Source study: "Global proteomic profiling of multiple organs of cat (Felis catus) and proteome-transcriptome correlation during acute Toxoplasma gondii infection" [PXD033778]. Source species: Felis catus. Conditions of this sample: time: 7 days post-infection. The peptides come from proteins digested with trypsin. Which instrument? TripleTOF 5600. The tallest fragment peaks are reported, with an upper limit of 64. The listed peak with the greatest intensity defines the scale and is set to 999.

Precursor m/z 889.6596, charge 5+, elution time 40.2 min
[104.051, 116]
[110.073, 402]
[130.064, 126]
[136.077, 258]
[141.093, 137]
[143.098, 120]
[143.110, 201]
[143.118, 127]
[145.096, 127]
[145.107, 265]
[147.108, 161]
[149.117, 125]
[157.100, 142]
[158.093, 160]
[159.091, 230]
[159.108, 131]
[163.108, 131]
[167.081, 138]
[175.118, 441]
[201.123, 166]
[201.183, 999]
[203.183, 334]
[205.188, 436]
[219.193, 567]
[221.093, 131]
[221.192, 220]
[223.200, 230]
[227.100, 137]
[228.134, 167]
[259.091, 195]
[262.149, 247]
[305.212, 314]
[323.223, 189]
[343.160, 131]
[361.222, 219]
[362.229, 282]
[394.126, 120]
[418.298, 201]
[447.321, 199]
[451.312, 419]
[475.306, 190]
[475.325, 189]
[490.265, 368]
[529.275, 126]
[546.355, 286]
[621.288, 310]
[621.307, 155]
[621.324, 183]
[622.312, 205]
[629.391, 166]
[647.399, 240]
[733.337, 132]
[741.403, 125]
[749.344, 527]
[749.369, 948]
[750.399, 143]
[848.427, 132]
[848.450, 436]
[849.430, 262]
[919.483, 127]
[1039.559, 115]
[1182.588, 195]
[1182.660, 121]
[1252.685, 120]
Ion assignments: 175.118: y1 +R; 361.222: y3 +SV; 490.265: y4 +E; 621.307: y5 +M; 749.369: y6 +Q; 848.427: y7 +V; 919.483: y8 +A; 362.229: b1 +[iTRAQ8plex]-G; 475.325: b2 +L; 546.355: b3 +A; 647.399: b4 +T; 158.093: y1-NH3; 622.312: y11-H2O^2+; 629.391: b4-H2O; 447.321: a2; 394.126: int. YDD; 104.051: immonium M; 136.077: immonium Y; 305.212: cleaved tag
Proposed peptide: [iTRAQ8plex]-GLATFC[Carbamidomethyl]LDK[iTRAQ8plex]DALK[iTRAQ8plex]DEYDDLSDLNAVQMESVR [high, 90%]
Chemical formula: C171[13C]21H311N48[15N]3O64S2 | Error: -2.0 ppm | Share of listed intensity explained: 32% | Bond coverage: 11 of 30 | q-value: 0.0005 | Species: Felis catus | Stretches of unproven order: F5-N23, S29-V30